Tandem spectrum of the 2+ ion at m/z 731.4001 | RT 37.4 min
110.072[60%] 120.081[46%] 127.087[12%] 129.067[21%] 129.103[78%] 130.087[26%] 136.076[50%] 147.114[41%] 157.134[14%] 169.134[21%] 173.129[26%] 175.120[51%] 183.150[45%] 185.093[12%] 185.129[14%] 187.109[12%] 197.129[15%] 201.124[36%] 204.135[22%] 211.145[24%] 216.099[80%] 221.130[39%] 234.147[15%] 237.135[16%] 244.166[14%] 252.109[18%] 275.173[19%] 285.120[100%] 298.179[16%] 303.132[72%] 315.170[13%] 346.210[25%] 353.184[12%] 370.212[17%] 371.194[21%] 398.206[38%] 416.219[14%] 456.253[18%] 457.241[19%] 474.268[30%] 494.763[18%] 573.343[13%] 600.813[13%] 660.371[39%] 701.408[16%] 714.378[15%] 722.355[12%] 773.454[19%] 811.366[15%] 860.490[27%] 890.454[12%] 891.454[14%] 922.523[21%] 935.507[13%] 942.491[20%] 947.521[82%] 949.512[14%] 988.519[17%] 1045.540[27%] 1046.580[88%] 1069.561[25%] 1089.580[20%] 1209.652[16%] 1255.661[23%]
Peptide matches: {"TNSIVSSISVQAAGK": "50%", "TNSLVSSISVQAAGK": "50%"}
The I/L forms fit the peaks equally well.
Fragment annotation for the first candidate:
mz,ion
147.114,y1 +K
204.135,y2 +G
275.173,y3 +A
346.210,y4 +A
474.268,y5 +Q
573.343,y6 +V
660.371,y7 +S
773.454,y8 +I
860.490,y9 +S
947.521,y10 +S
1046.580,y11 +V
216.099,b2 +TN
303.132,b3 +S
416.219,b4 +I
129.103,y1-H2O
130.087,y1-NH3
187.109,y2-NH3
457.241,y5-NH3
285.120,b3-H2O
398.206,b4-H2O
129.067,internal-AG
173.129,internal-SI-CO
201.124,internal-SI
315.170,internal-NSI
370.212,internal-VQAA

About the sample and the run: The proteins were cleaved with trypsin. The fragments were produced by HCD.